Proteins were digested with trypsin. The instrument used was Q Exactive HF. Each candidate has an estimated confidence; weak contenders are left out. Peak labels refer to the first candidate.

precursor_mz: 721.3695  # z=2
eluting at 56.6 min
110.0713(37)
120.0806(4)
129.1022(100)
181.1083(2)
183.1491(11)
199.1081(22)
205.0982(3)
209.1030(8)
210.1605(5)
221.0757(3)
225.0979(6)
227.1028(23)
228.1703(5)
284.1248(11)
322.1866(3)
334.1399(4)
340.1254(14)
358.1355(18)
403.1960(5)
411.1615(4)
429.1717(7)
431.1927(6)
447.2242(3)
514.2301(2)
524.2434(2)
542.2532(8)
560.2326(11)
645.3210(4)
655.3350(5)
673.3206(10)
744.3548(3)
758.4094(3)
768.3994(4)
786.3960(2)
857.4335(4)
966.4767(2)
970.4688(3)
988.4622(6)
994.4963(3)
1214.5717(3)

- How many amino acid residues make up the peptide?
  It has 13 residues.

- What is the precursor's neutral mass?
  The value is 1440.724 Da, the product of (m/z − 1.00728) and 2.

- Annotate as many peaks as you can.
  221.0757 is y2, 358.1355 is y3, 429.1717 is y4, 542.2532 is y5, 655.3350 is y6, 988.4622 is y9, 1214.5717 is y11, 228.1703 is b2, 340.1254 is y3-H2O, 411.1615 is y4-H2O, 524.2434 is y5-H2O, 970.4688 is y9-H2O, 210.1605 is b2-H2O, 284.1248 is internal-PEG, 322.1866 is internal-LAH, 334.1399 is internal-EGF, 431.1927 is internal-PEGF, 447.2242 is internal-GFEI, 560.2326 is internal-PEGFE, 673.3206 is internal-PEGFEI, 110.0713 is immonium H, 120.0806 is immonium F

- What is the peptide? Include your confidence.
  KVPEGFEILAHSD
Probability: 99%

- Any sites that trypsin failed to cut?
  1: after K1.